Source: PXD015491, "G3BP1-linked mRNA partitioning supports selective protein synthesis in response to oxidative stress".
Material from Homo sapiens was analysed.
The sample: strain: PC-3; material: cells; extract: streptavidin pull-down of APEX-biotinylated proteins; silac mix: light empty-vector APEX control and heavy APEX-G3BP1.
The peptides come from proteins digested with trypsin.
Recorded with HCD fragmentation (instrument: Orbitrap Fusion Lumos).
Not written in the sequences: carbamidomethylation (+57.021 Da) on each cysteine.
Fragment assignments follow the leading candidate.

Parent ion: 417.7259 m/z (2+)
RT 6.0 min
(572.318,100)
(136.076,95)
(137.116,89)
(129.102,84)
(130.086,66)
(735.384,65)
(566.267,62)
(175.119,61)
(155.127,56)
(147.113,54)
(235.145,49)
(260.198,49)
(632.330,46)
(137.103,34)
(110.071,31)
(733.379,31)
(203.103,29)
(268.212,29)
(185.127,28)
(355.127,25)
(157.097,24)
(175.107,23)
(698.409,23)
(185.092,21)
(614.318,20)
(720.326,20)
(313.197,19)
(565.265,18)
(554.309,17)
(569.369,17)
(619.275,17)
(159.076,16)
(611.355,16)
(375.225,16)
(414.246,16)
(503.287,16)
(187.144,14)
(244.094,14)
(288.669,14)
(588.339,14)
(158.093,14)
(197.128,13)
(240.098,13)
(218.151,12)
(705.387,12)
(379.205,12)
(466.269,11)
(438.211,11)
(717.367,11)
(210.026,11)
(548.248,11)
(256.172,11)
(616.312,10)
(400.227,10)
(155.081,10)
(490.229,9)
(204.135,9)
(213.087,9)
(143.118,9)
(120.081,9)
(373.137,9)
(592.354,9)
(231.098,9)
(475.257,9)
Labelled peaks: 155.127 = y1; 256.172 = y2; 313.197 = y3; 414.246 = y4; 572.318 = y6; 735.384 = y7; 137.116 = y1-H2O; 554.309 = y6-H2O; 717.367 = y7-H2O; 235.145 = a2; 136.076 = imm. Y
Top candidate: VYGTTGTK[Label:13C(6)15N(2)]
How sure: 0.99
Runners-up: none close
Formula: C30[13C]6H59N7[15N]2O13
Theoretical neutral mass: 833.4374 Da
Precursor mass error: -0.2 ppm
Intensity explained: 31%
Bond coverage: 6 of 7
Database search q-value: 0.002
Protein: Pre-mRNA 3'-end-processing factor FIP1 (FIP1L1, Q6UN15)
Protein positions: 128-135
Residues whose order the peaks leave open: G3-T4